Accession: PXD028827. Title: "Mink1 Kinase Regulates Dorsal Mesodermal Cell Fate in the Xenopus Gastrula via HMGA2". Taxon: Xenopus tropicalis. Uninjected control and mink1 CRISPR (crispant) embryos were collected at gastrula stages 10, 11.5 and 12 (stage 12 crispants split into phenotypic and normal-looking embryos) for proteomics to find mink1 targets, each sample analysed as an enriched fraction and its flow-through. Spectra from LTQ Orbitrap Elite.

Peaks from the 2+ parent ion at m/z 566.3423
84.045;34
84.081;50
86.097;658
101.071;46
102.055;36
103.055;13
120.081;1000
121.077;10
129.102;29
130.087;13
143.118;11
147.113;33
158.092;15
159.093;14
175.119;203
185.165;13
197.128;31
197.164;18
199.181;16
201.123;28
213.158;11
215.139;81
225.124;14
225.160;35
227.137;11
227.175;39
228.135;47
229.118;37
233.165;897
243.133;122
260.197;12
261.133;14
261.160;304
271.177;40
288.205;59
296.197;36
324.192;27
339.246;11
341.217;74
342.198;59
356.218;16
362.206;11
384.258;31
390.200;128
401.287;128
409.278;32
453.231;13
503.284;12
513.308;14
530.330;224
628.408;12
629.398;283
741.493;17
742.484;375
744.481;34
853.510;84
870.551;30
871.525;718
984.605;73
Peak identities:
ion	m/z
y1 +R	175.119
y2 +L	288.205
y3 +L	401.287
y4 +Q[Deamidated]	530.330
y5 +V	629.398
y6 +L	742.484
y7 +Q[Deamidated]	871.525
y8 +L	984.605
b2 +FL	261.160
b3 +Q[Deamidated]	390.200
b4 +L	503.284
y1-NH3	158.092
y2-NH3	271.177
y3-NH3	384.258
y4-NH3	513.308
a2	233.165
a3	362.206
int(LV-CO)	185.165
int(LL-CO)	199.181
int(VQ[Deamidated]-CO)	201.123
int(LV)	213.158
int(LQ[Deamidated]-CO)	215.139
int(LL)	227.175
int(VQ[Deamidated])	229.118
int(LQ[Deamidated])	243.133
int(Q[Deamidated]LV)	342.198
int(LQ[Deamidated]L)	356.218
L/I immonium	86.097
F immonium	120.081
Plausible peptides:
- FLQ[Deamidated]LVQ[Deamidated]LLR (prob. 0.99)
Mods: deamidation on Q3 and deamidation on Q6; Molecular formula: C54H90N12O14; Calculated monoisotopic mass: 1130.6699 Da; Observed mass: 1130.670 Da; Residues whose order the peaks leave open: none